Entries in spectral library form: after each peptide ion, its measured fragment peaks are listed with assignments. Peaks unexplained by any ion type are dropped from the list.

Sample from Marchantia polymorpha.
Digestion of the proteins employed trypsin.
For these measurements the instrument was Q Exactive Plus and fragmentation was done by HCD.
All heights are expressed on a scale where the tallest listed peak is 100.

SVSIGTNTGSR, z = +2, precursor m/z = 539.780
112.087	4	imm. R-NH3
159.113	100	a2
173.128	43	internal SI-CO
175.119	14	y1
183.113	5	internal SI-H2O
187.107	38	b2
201.123	13	internal SI
256.128	24	b3-H2O
258.146	4	internal SIG
262.149	3	y2
274.139	20	b3
319.171	4	y3
337.662	5	y7-H2O++
369.211	3	b4-H2O
420.219	4	y4
437.722	4	y9-H2O++
534.260	8	y5
635.312	16	y6
674.320	7	y7-H2O
675.305	5	y7-NH3
692.331	96	y7
805.419	14	y8
892.447	73	y9
Estimated probability: 99%

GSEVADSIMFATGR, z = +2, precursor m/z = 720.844
102.055	17	imm. E
117.066	3	a2
120.081	6	imm. F
127.050	20	b2-H2O
145.060	14	b2
175.119	8	y1
183.112	5	internal SI-H2O
201.123	9	internal SI
229.118	8	internal EV
232.140	10	y2
256.092	51	b3-H2O
274.100	41	b3
316.148	5	internal SEV
333.188	12	y3
345.176	9	a4
355.161	5	b4-H2O
373.171	14	b4
404.224	15	y4
416.215	6	a5
426.197	7	b5-H2O
444.208	5	b5
551.293	28	y5
682.333	51	y6
777.402	4	y7-H2O
795.418	21	y7
882.449	42	y8
997.475	66	y9
1050.496	7	y10-H2O
1068.512	100	y10
1167.584	19	y11
Estimated probability: 99%

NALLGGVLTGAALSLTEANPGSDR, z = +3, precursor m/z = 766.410
158.092	22	a2
159.077	5	internal TG
173.128	8	internal LS-CO
175.119	32	y1
186.086	41	b2
201.123	6	internal LS
215.139	11	internal LT
231.097	9	internal TE
266.129	8	y5++
271.175	20	a3
281.160	6	b3-H2O
282.144	6	b3-NH3
299.171	100	b3
327.203	7	internal LGGV
412.256	19	b4
434.201	5	y4
469.273	6	b5
531.250	65	y5
608.345	6	b7-NH3
625.364	9	b7
645.291	40	y6
716.330	52	y7
780.392	6	y16++
839.496	8	b9
845.372	48	y8
896.513	6	b10
946.420	82	y9
967.551	8	b11
1038.594	16	b12
1059.504	20	y10
1128.519	9	y11-H2O
1146.533	43	y11
1151.683	7	b13
1220.703	7	b14-H2O
1259.618	13	y12
1330.649	11	y13
1458.710	6	y15
Estimated probability: 99%

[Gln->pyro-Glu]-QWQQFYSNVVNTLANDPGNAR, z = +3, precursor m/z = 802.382
101.071	13	imm. Q
120.080	6	imm. F
136.075	19	imm. Y
175.118	8	y1
187.142	4	internal TL-CO
198.086	3	internal NT-H2O
202.081	7	internal SN
214.117	6	internal NV
215.137	3	internal TL
216.096	5	internal NT
246.154	4	y2
257.123	14	internal QQ
270.121	5	a2
298.116	21	b2
301.149	6	internal SNV
365.143	3	internal YSN
398.177	4	a3
400.218	5	internal SNVV
426.174	38	b3
443.198	12	internal WQQ
464.212	7	internal YSNV
514.269	100	y5
537.200	3	b4-NH3
554.231	28	b4
684.273	4	b5-NH3
701.300	23	b5
743.337	25	y7
814.374	46	y8
864.357	4	b6
927.453	13	y9
1028.506	9	y10
1142.548	21	y11
1241.612	11	y12
Estimated probability: 99%

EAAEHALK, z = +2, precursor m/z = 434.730
102.055	29	a1
110.071	26	imm. H
115.087	5	internal AA-CO
129.102	99	y1-H2O
130.086	43	y1-NH3
143.082	4	internal AA
147.113	66	y1
173.092	42	a2
183.076	17	b2-H2O
201.086	20	b2
209.103	13	internal HA
254.112	7	b3-H2O
260.196	13	y2
299.173	4	y5++
320.135	4	internal AEH-H2O
331.234	22	y3
334.689	14	y6++
338.145	12	internal AEH
370.207	14	y7++
409.181	17	internal AAEH
425.725	100	p-H2O++
451.228	4	internal EHAL
468.293	30	y4
520.214	27	b5-H2O
538.230	4	b5
579.322	3	y5-H2O
591.252	46	b6-H2O
597.336	17	y5
609.256	5	b6
668.372	36	y6
704.342	16	b7-H2O
722.342	6	b7
739.406	10	y7
Estimated probability: 99%

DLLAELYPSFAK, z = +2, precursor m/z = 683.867
102.055	2	imm. E
120.081	4	imm. F
129.101	3	y1-H2O
130.086	2	y1-NH3
136.075	5	imm. Y
147.112	4	y1
157.133	9	internal LA-CO
185.128	16	internal LA
199.179	2	internal LL-CO
201.087	8	internal AE
201.122	78	a2
215.138	2	internal EL-CO
218.149	6	y2
227.174	3	internal LL
229.117	100	b2
243.133	2	internal EL
277.153	2	internal LY
314.206	3	a3
324.190	2	b3-H2O
332.160	5	internal PSF
342.200	40	b3
365.217	8	y3
403.195	10	internal PSFA
413.236	13	b4
427.253	3	internal LLAE
452.248	5	y4
514.287	3	a5
531.289	6	y5-H2O
542.280	9	b5
549.300	89	y5
655.362	3	b6
694.354	4	y6-H2O
712.362	48	y6
825.446	31	y7
936.478	7	y8-H2O
954.488	37	y8
1025.525	59	y9
1138.609	13	y10
Estimated probability: 99%